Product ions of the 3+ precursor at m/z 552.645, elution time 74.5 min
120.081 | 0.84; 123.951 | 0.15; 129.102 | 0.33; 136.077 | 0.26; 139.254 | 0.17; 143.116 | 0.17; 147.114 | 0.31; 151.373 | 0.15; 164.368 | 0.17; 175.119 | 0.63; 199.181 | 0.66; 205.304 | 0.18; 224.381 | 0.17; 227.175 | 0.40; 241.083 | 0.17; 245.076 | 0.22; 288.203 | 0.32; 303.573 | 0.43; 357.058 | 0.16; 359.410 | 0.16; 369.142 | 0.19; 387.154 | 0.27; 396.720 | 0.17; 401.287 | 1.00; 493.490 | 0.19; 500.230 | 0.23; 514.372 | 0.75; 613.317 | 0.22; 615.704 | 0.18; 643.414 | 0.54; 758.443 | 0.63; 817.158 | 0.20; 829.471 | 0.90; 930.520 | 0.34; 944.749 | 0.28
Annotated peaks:
* 175.119 = y1 +R
* 288.203 = y2 +I
* 401.287 = y3 +L
* 514.372 = y4 +I
* 643.414 = y5 +E
* 758.443 = y6 +D
* 829.471 = y7 +A
* 930.520 = y8 +T
* 227.175 = b2 +LL
* 613.317 = b5 +EEQ
* 199.181 = a2
* 245.076 = int(DE)
Top hit: LLEEQLTADEILIR (firm, 99%)
Modifications: none
Chemical formula: C73H126N18O25
Bond coverage: 10 of 13
Source protein: Glutaryl-CoA dehydrogenase, mitochondrial (GCDH, Q2KHZ9)
Protein positions: 55-68
Observed mass: 1654.913 Da
Cleavage: one end was not made by the enzyme
Residues whose order the peaks leave open: E3-Q5

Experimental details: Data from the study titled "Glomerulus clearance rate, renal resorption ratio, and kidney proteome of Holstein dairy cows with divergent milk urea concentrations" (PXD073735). This one is from Bos taurus. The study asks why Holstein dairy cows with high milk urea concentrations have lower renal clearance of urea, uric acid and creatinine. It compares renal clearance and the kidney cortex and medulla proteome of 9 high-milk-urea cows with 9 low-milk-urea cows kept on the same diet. Experimental condition: strain: German Holstein; material: kidney cortex and medulla; medium: total mixed ration, 15% crude protein. The sample was digested using trypsin. Instrument for these spectra: Q Exactive HF.